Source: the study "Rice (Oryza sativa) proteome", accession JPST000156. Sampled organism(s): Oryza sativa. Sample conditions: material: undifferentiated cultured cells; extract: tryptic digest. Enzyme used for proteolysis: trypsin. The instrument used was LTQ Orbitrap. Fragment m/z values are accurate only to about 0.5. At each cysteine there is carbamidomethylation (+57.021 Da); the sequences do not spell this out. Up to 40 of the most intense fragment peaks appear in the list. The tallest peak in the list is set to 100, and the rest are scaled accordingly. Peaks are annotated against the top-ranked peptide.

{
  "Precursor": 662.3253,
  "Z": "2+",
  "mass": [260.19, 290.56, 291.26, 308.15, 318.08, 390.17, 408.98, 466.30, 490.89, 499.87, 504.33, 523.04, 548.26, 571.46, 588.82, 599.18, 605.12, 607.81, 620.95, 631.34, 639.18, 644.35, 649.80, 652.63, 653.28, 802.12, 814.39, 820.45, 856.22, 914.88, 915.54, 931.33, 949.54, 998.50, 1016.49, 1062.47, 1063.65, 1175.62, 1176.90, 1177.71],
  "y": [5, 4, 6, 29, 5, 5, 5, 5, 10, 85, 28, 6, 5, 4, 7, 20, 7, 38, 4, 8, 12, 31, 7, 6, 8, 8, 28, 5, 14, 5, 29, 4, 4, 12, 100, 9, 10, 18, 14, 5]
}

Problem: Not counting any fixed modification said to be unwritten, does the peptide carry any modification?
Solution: No reportable modification.

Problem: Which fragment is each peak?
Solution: {"260.19": "y2 +LK", "504.33": "y4 +PF", "814.39": "y6 +FY", "915.54": "y7 +T", "1016.49": "y8 +T", "588.82": "y9++ +C", "308.15": "b2 +FC", "408.98": "b3 +T", "820.45": "b6 +TFY", "390.17": "y3-NH3", "998.50": "y8-H2O", "499.87": "y8-H2O++", "639.18": "b5-H2O", "653.28": "precursor-H2O++"}

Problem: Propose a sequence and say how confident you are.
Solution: FCTTFYPFLK
P(correct): 99%

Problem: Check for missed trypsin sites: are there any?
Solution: Zero missed sites.

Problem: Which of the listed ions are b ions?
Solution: b2, b3 and b6.